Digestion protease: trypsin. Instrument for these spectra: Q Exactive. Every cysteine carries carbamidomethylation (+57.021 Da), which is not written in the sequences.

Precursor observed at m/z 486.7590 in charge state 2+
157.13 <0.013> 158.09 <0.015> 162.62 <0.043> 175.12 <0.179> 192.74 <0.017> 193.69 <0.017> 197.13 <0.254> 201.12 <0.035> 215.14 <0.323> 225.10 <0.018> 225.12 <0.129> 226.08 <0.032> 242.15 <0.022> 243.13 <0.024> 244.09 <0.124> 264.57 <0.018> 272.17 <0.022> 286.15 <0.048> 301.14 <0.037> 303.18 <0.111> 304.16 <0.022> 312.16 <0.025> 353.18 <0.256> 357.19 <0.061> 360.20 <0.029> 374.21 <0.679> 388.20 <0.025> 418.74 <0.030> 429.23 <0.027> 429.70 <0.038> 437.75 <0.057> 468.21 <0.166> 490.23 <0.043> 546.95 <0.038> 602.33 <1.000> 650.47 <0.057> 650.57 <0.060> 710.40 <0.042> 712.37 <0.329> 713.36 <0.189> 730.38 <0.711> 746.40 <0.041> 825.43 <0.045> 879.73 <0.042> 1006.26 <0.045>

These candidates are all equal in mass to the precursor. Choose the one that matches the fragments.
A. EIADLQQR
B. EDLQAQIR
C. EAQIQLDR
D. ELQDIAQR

Option D. Matches (b and y ions) = 4 for A, 1 for B, 1 for C and 6 for D.

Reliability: fairly high
Peak assignments: y1-NH3 158.09, y1 175.12, a2 215.14, b2-H2O 225.12, internal LQ 242.15, b2 243.13, internal QD 244.09, y2-NH3 286.15, y2 303.18, b3-H2O 353.18, y3-NH3 357.19, y3 374.21, b4-H2O 468.21, y5 602.33, y6-H2O 712.37, y6-NH3 713.36, y6 730.38